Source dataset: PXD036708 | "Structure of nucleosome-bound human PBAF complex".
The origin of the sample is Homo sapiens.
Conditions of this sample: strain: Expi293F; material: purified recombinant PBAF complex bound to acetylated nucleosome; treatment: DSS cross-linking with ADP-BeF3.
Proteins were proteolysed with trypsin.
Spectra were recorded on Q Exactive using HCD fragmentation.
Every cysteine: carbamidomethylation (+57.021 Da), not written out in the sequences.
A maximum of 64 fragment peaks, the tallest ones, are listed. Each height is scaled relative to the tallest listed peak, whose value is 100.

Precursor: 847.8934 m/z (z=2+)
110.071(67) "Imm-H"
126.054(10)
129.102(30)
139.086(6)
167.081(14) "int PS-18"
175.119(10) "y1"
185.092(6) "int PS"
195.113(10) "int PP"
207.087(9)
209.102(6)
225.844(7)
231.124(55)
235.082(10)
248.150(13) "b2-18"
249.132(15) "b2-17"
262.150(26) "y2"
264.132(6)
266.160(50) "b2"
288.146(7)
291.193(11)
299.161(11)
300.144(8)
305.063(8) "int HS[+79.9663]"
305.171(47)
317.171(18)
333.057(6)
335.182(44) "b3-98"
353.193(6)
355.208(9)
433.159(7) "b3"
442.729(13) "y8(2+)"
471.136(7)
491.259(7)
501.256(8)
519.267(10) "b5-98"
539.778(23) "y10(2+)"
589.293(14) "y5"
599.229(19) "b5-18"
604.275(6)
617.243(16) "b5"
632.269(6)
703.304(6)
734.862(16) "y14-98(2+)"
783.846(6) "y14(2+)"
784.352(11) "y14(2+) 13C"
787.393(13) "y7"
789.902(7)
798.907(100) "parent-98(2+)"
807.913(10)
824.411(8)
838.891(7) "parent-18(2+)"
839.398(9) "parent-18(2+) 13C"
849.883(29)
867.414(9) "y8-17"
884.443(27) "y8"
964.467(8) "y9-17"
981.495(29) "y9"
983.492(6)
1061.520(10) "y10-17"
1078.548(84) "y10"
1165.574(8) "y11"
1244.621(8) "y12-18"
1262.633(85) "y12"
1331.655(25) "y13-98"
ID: KHS[+79.9663]PSPPPPTPTESR
Probability correct: 99%
Mods: phosphorylation on S3
Explained intensity: 69%
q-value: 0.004
Organism: Homo sapiens
Precursor neutral mass: 1693.772 Da
Residues whose order the peaks leave open: P9-T10, P11-E13